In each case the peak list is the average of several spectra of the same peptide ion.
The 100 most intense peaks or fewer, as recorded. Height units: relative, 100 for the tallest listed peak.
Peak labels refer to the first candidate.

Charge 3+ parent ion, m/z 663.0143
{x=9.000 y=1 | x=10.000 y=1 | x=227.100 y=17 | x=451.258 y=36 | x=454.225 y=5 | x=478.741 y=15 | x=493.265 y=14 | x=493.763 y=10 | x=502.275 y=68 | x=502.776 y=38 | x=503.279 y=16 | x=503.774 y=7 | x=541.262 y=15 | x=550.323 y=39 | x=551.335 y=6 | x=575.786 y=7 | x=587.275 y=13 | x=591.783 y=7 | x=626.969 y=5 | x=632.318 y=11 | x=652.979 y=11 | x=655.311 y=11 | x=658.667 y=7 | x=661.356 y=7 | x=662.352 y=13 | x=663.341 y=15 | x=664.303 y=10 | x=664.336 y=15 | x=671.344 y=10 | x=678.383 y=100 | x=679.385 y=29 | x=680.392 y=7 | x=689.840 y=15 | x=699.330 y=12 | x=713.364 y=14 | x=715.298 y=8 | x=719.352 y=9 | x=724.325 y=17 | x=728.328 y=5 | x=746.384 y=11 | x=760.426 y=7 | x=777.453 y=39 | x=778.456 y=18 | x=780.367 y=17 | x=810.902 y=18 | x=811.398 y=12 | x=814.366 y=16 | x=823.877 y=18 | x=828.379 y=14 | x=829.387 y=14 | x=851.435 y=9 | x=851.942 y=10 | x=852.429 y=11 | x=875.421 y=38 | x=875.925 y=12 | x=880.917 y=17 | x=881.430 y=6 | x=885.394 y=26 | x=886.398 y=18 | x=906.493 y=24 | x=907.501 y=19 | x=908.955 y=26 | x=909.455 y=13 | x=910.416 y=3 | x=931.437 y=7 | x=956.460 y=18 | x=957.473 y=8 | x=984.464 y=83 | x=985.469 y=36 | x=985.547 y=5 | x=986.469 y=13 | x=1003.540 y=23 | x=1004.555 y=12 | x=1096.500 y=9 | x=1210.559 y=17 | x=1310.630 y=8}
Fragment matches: y3 = 451.26, y4 = 550.32, y5 = 678.38, y6 = 777.45, y7 = 906.49, y8 = 1003.54, y8++ = 502.28, y12++ = 713.36, y14++ = 851.44, y15++ = 908.96, b6 = 699.33, b7 = 828.38, b8 = 885.39, b9 = 984.46, b10++ = 541.26, b11 = 1210.56, b12++ = 655.31, b13++ = 719.35, y5-NH3 = 661.36, y6-NH3 = 760.43, y8-H2O = 985.55, y8-H2O++ = 493.27, a6 = 671.34, a9 = 956.46, int PE = 227.10, int PEVQ = 454.23, y8-H2O++ 13C = 493.76, y8++ 13C = 502.78, y8++ 13C2 = 503.28, y8++ 13C3 = 503.77, y4 13C = 551.34, y5 13C = 679.39, y5 13C2 = 680.39, y6 13C = 778.46, b7 13C = 829.39, y14++ 13C = 851.94, b8 13C = 886.40, y7 13C = 907.50, y15++ 13C = 909.46, a9 13C = 957.47, b9 13C = 985.47, b9 13C2 = 986.47, y8 13C = 1004.56
First choice: GLDYLHEGVPEVQVIYR
Probability correct: 99%
Lower-ranked matches: none found
Monoisotopic mass: 1986.0211 Da | Matched intensity: 71% | Bond coverage: 12 of 16 | Residues the ladder does not order: G1-L2, Y4-L5, I15-R17

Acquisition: The sample material stems from Zea mays. Fragmentation used: CID.